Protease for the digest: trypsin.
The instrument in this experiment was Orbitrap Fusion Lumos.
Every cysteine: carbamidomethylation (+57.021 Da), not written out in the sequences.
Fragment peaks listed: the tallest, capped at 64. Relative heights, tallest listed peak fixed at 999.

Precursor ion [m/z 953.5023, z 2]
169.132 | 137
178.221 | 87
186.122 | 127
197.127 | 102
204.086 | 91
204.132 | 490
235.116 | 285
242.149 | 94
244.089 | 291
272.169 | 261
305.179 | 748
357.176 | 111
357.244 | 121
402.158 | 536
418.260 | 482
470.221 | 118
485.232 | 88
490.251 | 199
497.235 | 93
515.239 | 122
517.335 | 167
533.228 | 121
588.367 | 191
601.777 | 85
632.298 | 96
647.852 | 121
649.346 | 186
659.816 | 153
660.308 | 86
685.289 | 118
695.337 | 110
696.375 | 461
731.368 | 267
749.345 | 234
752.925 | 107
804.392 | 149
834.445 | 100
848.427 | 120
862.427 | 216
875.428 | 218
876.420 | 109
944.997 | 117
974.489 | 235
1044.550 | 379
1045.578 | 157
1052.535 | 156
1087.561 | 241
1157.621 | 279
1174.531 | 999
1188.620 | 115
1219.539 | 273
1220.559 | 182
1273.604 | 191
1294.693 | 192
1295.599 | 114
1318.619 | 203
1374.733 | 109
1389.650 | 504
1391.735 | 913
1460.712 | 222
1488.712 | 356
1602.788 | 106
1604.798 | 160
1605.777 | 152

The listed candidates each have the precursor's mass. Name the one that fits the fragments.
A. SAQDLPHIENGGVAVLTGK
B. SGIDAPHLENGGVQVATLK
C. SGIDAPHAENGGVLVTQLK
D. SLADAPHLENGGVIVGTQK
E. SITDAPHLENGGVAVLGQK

Answer A: SAQDLPHIENGGVAVLTGK. In terms of matched b and y ions, the counts are 18 for A, 0 for B, 4 for C, 0 for D and 1 for E.

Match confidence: 0.99
Peak labels: y_2-H2O at 186.122 | y_2 at 204.132 | internal PH at 235.116 | internal QD at 244.089 | y_3 at 305.179 | b_4 at 402.158 | y_4 at 418.260 | b_5-H2O at 497.235 | b_5 at 515.239 | y_5 at 517.335 | y_6 at 588.367 | b_12-NH3++ at 601.777 | y_13++ at 647.852 | b_13++ at 659.816 | b_14++ at 695.337 | y_14++ at 696.375 | b_7 at 749.345 | y_15++ at 752.925 | b_8 at 862.427 | y_11 at 1044.550 | y_12 at 1157.621 | b_12 at 1219.539 | y_13 at 1294.693 | b_13 at 1318.619 | y_14-NH3 at 1374.733 | b_14 at 1389.650 | y_14 at 1391.735 | b_15 at 1488.712